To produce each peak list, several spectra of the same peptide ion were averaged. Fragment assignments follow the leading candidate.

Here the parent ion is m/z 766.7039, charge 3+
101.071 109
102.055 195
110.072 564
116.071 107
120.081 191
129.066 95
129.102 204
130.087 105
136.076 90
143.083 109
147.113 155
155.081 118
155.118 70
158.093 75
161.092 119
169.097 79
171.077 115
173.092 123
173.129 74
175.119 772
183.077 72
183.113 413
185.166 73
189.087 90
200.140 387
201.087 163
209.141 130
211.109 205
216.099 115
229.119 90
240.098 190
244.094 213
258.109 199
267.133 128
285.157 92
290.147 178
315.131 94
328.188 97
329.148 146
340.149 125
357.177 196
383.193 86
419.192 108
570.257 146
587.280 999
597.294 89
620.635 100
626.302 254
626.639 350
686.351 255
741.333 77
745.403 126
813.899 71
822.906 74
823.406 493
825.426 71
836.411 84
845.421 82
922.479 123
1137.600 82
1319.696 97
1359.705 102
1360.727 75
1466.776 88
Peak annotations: y5 = 587.28, y1 = 175.12, immonium H = 110.07, y7 = 823.41, y6 = 686.35, b2-H2O = 211.11, immonium E = 102.06, immonium F = 120.08, y2 = 290.15, int AE = 201.09, y5-NH3 = 570.26, int AE-CO = 173.09, y8 = 922.48, y3 = 419.19, y12 = 1319.70, int GLN = 285.16, b2 = 229.12, y13 = 1466.78, int PA = 169.10, y1-NH3 = 158.09, int AE-H2O = 183.08
Candidates, best first:
1. LDM(+15.99)FGDHFGLNIVHVPAEDR [98%]
Modifications: oxidation on M3 | Formula: C102H152N28O31S | Bonds covered: 10 of 19 | Species: Escherichia coli | Stretches of unproven order: L1-D2, M3-H7, G9-I12, P16-A17

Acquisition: The sample material stems from Escherichia coli. How were the ions fragmented? By HCD.